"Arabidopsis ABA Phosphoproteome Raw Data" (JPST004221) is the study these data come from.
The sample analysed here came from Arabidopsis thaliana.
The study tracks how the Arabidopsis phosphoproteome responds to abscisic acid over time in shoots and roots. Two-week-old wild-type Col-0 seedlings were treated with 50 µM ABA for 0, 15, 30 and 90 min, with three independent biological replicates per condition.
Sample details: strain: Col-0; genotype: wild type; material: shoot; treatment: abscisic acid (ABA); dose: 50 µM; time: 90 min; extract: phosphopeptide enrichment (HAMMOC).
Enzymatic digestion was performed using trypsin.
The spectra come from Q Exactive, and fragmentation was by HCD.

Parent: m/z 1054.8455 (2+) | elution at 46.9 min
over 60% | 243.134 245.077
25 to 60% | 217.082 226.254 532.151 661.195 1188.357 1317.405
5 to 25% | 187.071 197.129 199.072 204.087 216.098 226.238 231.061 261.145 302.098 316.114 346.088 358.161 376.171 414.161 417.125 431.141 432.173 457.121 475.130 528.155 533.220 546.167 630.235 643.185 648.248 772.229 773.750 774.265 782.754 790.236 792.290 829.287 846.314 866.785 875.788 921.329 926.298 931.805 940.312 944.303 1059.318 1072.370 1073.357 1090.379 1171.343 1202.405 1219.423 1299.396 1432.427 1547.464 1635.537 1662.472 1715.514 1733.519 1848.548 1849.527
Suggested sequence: QSSETDS[Phospho]EDEEDDDADEL
Certainty: high
Other candidates: none found
Modified residues: phosphorylation on S7 | Chemical formula: C76H114N19O49P | Mass error: +0.7 ppm | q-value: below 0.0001 | Residues whose order the peaks leave open: Q1-S2, S3-E4, S7-D9, E17-L18
Explained peaks: 187.071 [int DA], 199.072 [b2-NH3], 216.098 [b2], 217.082 [int SE], 231.061 [int DD], 243.134 [y2-H2O], 245.077 [int ED], 261.145 [y2], 302.098 [int DDA], 316.114 [int ADE], 346.088 [int DDD], 358.161 [y3-H2O], 376.171 [y3], 414.161 [b4-H2O], 417.125 [int DDDA], 431.141 [int DADE], 432.173 [b4], 475.130 [int EDDD], 533.220 [b5], 630.235 [b6-H2O], 648.248 [b6], 792.290 [y7], 846.314 [b8-H3PO4], 921.329 [y8], 1059.318 [b9], 1090.379 [b10-H3PO4], 1188.357 [b10], 1219.423 [b11-H3PO4], 1299.396 [b11-H2O], 1317.405 [b11], 1432.427 [b12], 1547.464 [b13], 1635.537 [b15-H3PO4], 1662.472 [b14], 1715.514 [b15-H2O], 1733.519 [b15], 1848.548 [b16]